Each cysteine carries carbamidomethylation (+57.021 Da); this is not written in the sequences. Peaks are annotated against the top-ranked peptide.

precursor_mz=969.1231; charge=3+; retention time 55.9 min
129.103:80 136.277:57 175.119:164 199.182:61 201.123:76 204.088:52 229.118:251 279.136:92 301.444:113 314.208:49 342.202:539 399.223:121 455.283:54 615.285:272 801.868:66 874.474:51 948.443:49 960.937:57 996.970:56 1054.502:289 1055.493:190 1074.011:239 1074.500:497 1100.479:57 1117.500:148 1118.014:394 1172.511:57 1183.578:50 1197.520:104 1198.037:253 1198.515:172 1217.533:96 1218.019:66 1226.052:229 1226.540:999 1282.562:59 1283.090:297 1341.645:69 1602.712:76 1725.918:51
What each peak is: 175.12 -> y1, 615.29 -> y5, 1054.50 -> y9, 1074.01 -> y19++, 1117.50 -> y20++, 1197.52 -> y21++, 1226.05 -> y22++, 1282.56 -> y23++, 229.12 -> b2, 342.20 -> b3, 455.28 -> b4, 1217.53 -> y22-NH3++, 201.12 -> a2, 314.21 -> a3, 399.22 -> internal DILG
Peptide call: LDILGCSPDYAVTCSAKPNLDHSTDR
Probability correct: 0.90
Formula: C121H193N35O44S2 | Calculated monoisotopic mass: 2904.3382 Da | Bond coverage: 9 of 25 | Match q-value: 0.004 | Protein match: C-type mannose receptor 2 isoform X1 (LOC100537272, A0AC58IBQ2) | Residues: 973-998 | Protein's organism: Danio rerio | Residues the ladder does not order: L1-D2, P8-K17, P18-D21, H22-D25

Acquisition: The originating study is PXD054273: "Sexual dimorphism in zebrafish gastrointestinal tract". In terms of species, the sample is from Danio rerio. Sample conditions: material: gastrointestinal tract. The sample was digested using trypsin. Acquisition: HCD on Q Exactive HF.